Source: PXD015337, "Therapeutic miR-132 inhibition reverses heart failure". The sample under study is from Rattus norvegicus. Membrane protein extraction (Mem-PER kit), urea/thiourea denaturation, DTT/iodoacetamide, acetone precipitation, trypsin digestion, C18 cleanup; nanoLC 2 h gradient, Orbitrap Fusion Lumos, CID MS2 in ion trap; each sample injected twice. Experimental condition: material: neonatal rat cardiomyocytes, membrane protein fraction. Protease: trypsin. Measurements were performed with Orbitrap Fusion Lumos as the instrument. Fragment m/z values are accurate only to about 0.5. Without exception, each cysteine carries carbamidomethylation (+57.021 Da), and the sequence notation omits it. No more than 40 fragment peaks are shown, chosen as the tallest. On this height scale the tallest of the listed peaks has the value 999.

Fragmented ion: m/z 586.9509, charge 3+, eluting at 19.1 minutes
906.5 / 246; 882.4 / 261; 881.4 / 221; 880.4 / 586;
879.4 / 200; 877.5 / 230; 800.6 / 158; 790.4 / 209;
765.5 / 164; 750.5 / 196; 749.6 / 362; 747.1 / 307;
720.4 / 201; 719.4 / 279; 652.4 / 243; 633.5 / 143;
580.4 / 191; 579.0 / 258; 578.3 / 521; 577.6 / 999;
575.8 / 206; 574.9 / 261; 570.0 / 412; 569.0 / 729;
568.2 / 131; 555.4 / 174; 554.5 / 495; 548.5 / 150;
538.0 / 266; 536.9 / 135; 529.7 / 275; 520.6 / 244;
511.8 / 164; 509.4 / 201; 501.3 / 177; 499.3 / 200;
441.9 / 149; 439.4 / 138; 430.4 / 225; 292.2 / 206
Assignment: TKYTGTPQYMSPEQK
How sure: 99%
Mods: none | Bonds covered: 6 of 14 | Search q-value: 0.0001 | Protein: Interferon-induced, double-stranded RNA-activated protein kinase (Eif2ak2, Q63184) | Protein positions: 406-420 | Organism: Rattus norvegicus | Observed mass: 1757.831 Da | Residues whose order the peaks leave open: T1-K2, Y3-T4, G5-T6, P7-Q8, M10-S11, P12-K15
Matched peaks:
501.3  y4
719.4  y6
882.4  y7
441.9  y7 2+
554.5  y9 2+
633.5  y11 2+
765.5  y13 2+
652.4  b6
877.5  b8
439.4  b8 2+
430.4  b8-H2O 2+
511.8  b9-H2O 2+
577.6  b10-H2O 2+